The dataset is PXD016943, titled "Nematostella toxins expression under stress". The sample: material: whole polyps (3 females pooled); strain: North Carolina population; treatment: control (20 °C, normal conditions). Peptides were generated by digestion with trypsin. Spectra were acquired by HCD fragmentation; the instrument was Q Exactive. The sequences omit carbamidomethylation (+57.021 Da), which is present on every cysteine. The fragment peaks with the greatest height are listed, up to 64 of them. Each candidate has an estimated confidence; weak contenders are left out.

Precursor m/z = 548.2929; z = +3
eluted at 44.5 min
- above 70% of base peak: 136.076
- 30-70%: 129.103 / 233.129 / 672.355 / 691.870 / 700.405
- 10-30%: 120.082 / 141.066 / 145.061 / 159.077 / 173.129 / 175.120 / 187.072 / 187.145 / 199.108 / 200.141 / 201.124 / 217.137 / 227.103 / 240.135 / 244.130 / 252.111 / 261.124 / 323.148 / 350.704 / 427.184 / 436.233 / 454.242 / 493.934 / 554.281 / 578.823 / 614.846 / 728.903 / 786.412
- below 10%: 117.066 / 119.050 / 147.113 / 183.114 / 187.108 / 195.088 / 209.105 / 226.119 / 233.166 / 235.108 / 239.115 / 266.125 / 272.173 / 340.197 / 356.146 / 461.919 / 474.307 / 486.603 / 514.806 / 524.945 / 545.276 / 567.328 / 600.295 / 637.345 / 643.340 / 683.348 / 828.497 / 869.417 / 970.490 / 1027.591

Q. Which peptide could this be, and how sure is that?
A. YPPEEAQKPESVIR, firm

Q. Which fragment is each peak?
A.
  136.076 immonium Y
  700.405 y6
  691.870 y12++
  233.129 a2
  493.934 y13+++
  175.120 y1
  350.704 y6++
  261.124 b2
  427.184 int. PEEA
  578.823 y10++
  828.497 y7
  474.307 y4
  356.146 int. PEE
  1027.591 y9
  643.340 y11++